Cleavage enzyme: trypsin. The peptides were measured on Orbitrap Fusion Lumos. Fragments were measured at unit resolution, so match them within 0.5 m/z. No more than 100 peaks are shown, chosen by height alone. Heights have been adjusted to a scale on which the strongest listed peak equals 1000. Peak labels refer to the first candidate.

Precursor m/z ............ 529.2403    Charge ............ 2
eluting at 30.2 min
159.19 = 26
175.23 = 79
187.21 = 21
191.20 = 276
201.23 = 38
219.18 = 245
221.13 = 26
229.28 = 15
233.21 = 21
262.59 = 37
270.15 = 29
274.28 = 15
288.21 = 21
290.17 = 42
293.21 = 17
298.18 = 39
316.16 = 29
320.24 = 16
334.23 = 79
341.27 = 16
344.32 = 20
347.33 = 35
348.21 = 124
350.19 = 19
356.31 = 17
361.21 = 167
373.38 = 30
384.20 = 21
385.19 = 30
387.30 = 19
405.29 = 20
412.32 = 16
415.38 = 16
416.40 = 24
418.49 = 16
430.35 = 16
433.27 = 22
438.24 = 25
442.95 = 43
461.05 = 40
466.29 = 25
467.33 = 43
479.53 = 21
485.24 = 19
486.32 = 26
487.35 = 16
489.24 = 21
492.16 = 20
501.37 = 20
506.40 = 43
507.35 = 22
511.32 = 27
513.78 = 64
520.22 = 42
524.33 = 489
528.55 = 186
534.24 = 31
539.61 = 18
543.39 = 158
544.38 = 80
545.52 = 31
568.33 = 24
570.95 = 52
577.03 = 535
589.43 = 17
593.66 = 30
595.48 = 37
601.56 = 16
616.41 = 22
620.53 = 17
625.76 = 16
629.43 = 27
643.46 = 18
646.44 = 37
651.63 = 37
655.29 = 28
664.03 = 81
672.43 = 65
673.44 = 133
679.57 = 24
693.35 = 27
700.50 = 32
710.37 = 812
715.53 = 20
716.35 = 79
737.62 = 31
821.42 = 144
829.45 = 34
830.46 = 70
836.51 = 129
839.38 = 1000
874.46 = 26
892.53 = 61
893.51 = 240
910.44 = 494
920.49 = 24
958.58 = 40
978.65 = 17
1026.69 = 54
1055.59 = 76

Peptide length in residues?
Its length is 8 residues.

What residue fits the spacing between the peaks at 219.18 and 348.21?
The distance between the peaks is 129.03, which fits the residue mass of glutamate (E), 129.04.

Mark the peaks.
175.23 (y1), 290.17 (y2), 361.21 (y3), 524.33 (y4), 710.37 (y5), 839.38 (y6), 910.44 (y7), 219.18 (b2), 348.21 (b3), 534.24 (b4), 693.35 (y5-NH3), 821.42 (y6-H2O), 892.53 (y7-H2O), 893.51 (y7-NH3), 201.23 (b2-H2O), 191.20 (a2), 159.19 (immonium W)

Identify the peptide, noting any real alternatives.
FAEWYADR
Confidence: secure, 99%

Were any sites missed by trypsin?
No missed sites.

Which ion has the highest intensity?
For m/z 839.38, the assignment is y6: the last 6 residues (EWYADR), charge 1+.

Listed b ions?
b2, b3 and b4.